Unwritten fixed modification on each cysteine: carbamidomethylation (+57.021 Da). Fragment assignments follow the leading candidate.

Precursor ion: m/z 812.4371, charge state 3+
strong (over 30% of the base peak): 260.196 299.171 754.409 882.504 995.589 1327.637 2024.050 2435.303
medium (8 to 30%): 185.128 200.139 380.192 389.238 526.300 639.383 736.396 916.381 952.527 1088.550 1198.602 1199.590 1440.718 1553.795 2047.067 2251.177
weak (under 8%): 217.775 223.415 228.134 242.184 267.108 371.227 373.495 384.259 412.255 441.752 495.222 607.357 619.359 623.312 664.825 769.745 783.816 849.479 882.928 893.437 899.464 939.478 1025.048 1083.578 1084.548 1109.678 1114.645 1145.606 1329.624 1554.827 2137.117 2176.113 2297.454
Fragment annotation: 260.196 = y(2)+ +LK | 389.238 = y(3)+ +E | 526.300 = y(4)+ +H | 639.383 = y(5)+ +I | 754.409 = y(6)+ +D | 882.504 = y(7)+ +K | 441.752 = y(7)++ | 995.589 = y(8)+ +L | 619.359 = y(10)++ +EI | 2024.050 = y(17)+ | 2137.117 = y(18)+ +L | 2251.177 = y(19)+ +N | 185.128 = b(2)+ +AL | 299.171 = b(3)+ +N | 412.255 = b(4)+ +L | 952.527 = b(9)+ | 1198.602 = b(11)+ +MD | 1327.637 = b(12)+ +E | 1440.718 = b(13)+ +I | 1553.795 = b(14)+ +L | 2047.067 = b(18)+ | 2176.113 = b(19)+ +E | 1088.550 = b(19)++ | 242.184 = y(2)-H2O+ | 371.227 = y(3)-H2O+ | 736.396 = y(6)-H2O+ | 384.259 = a(4)+ | 2435.303 = parent+ | 200.139 = int(LN-CO) | 228.134 = int(LN) | 267.108 = int(HE) | 380.192 = int(IHE) | 495.222 = int(DIHE)
Ranked matches:
  ALNLPTRGEMDEILKDIHELK [very strong, 99%]
Modified residues: none
Formula: C106H179N29O34S
Mass error: +0.2 ppm
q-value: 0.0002
From protein: Poly(3-hydroxyalkanoate) polymerase subunit PhaE (phaE, A0A060HLN6)
Protein positions: 236-256
Organism: Nitrososphaera viennensis
Residues whose order the peaks leave open: A1-L2, P5-E9, M10-D11, L20-K21

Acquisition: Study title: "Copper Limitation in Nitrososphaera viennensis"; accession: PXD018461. The sample was sourced from Nitrososphaera viennensis EN76. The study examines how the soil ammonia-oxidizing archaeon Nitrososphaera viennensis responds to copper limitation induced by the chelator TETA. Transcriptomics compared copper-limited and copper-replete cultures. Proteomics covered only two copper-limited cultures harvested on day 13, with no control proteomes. The peptides result from digestion with trypsin. Analysis was carried out on Q Exactive Plus. The peak lists were processed by MaxQuant, which moves fragments of known charge to their 1+ m/z.